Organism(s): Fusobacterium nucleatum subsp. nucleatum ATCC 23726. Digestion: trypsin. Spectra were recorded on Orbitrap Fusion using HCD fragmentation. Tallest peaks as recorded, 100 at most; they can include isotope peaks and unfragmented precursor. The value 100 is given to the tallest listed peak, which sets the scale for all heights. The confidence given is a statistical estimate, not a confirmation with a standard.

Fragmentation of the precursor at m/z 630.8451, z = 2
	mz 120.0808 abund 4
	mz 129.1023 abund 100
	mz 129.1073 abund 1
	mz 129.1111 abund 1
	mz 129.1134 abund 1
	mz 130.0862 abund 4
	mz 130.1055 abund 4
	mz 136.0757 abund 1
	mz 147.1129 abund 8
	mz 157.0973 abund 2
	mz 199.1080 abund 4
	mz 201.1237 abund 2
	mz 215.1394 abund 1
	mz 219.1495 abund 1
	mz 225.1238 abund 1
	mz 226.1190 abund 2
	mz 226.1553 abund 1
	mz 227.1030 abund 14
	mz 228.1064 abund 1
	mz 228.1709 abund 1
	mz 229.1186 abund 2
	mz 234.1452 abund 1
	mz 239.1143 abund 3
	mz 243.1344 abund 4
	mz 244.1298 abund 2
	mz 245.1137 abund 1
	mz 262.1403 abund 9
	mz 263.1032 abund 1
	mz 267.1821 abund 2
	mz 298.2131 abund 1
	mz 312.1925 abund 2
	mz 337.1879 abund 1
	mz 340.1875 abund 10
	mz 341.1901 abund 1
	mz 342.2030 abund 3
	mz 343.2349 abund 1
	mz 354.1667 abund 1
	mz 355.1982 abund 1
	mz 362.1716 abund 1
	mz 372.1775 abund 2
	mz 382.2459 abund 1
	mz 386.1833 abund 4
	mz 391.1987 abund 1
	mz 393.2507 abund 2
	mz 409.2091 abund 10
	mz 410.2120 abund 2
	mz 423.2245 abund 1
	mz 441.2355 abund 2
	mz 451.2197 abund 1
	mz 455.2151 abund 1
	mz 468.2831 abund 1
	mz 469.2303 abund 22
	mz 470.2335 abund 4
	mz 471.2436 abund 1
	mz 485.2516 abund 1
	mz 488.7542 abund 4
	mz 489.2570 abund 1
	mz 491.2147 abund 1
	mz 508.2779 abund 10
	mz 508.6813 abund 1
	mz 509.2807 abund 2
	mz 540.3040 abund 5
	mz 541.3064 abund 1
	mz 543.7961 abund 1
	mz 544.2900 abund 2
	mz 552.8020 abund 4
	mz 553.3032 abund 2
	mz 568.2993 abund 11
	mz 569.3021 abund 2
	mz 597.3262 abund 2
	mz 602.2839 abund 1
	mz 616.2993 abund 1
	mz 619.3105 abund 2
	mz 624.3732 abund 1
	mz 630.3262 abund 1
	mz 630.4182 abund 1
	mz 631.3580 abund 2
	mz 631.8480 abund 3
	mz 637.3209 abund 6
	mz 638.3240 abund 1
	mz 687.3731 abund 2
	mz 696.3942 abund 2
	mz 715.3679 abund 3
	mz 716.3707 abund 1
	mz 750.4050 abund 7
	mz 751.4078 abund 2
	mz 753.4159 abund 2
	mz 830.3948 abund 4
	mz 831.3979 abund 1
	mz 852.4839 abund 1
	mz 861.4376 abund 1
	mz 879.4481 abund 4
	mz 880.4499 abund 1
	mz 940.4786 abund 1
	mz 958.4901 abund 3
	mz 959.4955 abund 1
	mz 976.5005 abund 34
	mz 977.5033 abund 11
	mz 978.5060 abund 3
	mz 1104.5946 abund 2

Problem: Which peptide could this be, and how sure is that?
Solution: GVKPEIEVFDK 0.99

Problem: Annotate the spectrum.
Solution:
120.08 Imm-F
129.10 a2
130.09 y1-NH3
147.11 y1
157.10 b2
199.11 internal PE-CO
201.12 internal EV-CO
215.14 internal EI-CO
225.12 internal EI-H2O
226.16 internal KP
227.10 internal PE
228.11 internal PE 13C
228.17 internal VK
229.12 internal EV
243.13 internal EI
244.13 y2-H2O
245.11 y2-NH3
262.14 y2
263.10 internal FD
267.18 b3-H2O
337.19 internal KPE-H2O
340.19 internal PEI
341.19 internal PEI 13C
342.20 internal IEV
354.17 internal EIE-H2O
355.20 internal KPE
362.17 internal VFD
372.18 internal EIE
382.25 b4
391.20 y3-H2O
409.21 y3
410.21 y3 13C
468.28 internal KPEI
469.23 internal PEIE
470.23 internal PEIE 13C
471.24 internal EIEV
488.75 y8^2
489.26 y8^2 13C
491.21 internal EVFD
508.28 y4
509.28 y4 13C
543.80 y9-H2O^2
544.29 y9-NH3^2
552.80 y9^2
553.30 y9^2 13C
568.30 internal PEIEV
569.30 internal PEIEV 13C
619.31 y5-H2O
624.37 b6
637.32 y5
638.32 y5 13C
715.37 internal PEIEVF
716.37 internal PEIEVF 13C
750.41 y6
751.41 y6 13C
753.42 b7
852.48 b8
861.44 y7-H2O
879.45 y7
880.45 y7 13C
958.49 y8-H2O
959.50 y8-H2O 13C
976.50 y8
977.50 y8 13C
978.51 y8 13C2
1104.59 y9

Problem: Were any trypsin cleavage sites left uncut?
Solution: No missed sites.

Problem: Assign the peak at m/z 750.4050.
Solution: The ion observed at m/z 750.4050 is y6. It represents the last 6 residues (IEVFDK), charge 1+.